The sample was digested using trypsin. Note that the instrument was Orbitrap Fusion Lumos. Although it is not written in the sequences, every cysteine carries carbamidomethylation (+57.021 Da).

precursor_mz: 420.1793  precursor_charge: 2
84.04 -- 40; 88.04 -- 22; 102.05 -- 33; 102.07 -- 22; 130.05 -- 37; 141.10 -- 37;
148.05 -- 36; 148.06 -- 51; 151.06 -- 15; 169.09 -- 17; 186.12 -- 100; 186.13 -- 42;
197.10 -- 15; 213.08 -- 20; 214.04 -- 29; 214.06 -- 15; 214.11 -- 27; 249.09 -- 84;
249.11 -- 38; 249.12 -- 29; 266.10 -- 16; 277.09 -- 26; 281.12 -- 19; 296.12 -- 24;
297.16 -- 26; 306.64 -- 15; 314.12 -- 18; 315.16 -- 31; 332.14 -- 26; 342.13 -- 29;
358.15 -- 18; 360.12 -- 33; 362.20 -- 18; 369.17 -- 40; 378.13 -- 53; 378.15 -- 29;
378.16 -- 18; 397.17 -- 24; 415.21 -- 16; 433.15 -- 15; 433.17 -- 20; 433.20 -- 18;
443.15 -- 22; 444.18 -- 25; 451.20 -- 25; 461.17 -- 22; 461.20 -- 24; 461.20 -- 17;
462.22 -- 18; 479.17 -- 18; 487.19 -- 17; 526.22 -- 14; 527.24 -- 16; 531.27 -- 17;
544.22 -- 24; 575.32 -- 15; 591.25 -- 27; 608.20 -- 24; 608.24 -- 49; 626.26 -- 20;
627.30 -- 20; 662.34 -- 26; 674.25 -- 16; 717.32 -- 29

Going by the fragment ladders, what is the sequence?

Neutral mass 838.344 Da (precursor m/z 420.1793, 2+).

y series (read from the C-terminus; start 19.018, water plus a proton):
y1 148.06: +129.04 = E
y2 249.11: +101.05 = T
y3 378.15: +129.04 = E
From the final y ion to the full peptide (MH+): 461.20 = an open gap

The b series is read from the N-terminus and starts from a proton (1.007):
b2 214.11: +213.10 = a gap consistent with G + R, or N + V
b3 315.16: +101.05 = T
b5 591.25: +276.09 = a gap consistent with E + M(+15.99)
Subtracting water and the last b ion from MH+: 230.09 = a gap consistent with E + T, or M + V

The complement of y 378.15 lies 147.05 from b 315.16: M(+15.99)

Putting the steps together: <213.10>TM[Oxidation]ETE. This is not a full sequence.

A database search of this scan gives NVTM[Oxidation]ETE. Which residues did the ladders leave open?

NV weighs 213.111, for the gap of 213.10.
Calculated mass 838.338 Da; observed 838.344 Da.

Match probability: 99%
Ion assignments: {"immonium E-H2O": 84.04, "immonium E": 102.05, "y1-H2O": 130.05, "y1": 148.06, "a2": 186.12, "b2-NH3": 197.10, "b2": 214.11, "y2": 249.11, "b3-H2O": 297.16, "b3": 315.16, "int. TM[Oxidation]E-H2O": 360.12, "int. TM[Oxidation]E": 378.13, "y3": 378.15, "b4-H2O": 444.18, "int. TM[Oxidation]ET": 479.17, "b5-CH4SO": 527.24, "b5": 591.25, "y5-H2O": 608.24, "b6-H2O": 674.25}